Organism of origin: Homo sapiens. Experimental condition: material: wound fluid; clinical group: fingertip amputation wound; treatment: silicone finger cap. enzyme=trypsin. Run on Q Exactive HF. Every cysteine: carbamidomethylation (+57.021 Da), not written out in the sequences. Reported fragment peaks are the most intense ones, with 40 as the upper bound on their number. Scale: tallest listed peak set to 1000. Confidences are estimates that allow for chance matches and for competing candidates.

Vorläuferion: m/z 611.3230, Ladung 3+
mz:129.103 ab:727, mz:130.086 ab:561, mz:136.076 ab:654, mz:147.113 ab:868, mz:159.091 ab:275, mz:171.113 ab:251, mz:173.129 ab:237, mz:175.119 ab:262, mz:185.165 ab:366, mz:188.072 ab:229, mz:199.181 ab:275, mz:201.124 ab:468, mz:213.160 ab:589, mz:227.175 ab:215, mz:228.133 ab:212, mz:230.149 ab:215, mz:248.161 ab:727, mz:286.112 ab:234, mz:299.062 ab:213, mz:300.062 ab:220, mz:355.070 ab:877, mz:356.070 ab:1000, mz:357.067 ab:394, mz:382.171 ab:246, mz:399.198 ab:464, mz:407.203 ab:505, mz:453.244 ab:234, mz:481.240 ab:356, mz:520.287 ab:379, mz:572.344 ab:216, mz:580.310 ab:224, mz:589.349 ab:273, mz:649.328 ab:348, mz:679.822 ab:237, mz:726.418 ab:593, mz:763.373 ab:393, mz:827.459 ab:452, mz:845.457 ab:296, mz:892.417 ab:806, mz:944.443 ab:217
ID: [+27.9949]-LQHLENELTHDIITK (good, 85%)
Modified residues: formylation on the N-terminus | Formula: C80H130N22O27 | Calculated mass: 1830.9476 Da | Error: -0.2 ppm | Cleavages seen: 11 of 14 | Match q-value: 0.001 | Source protein: Alpha-1-antitrypsin (SERPINA1, P01009) | Location: 284-298 | Species: Homo sapiens | Measured neutral mass: 1830.947 Da | Stretches of unproven order: L1-H3
Explained peaks: y1-H2O at 129.103 | y1-NH3 at 130.086 | y1 at 147.113 | y2-H2O at 230.149 | y2 at 248.161 | b3 at 407.203 | internal ELTH at 481.240 | b4 at 520.287 | y5 at 589.349 | b5 at 649.328 | b11^2 at 679.822 | y6 at 726.418 | b6 at 763.373 | y7 at 827.459 | b7 at 892.417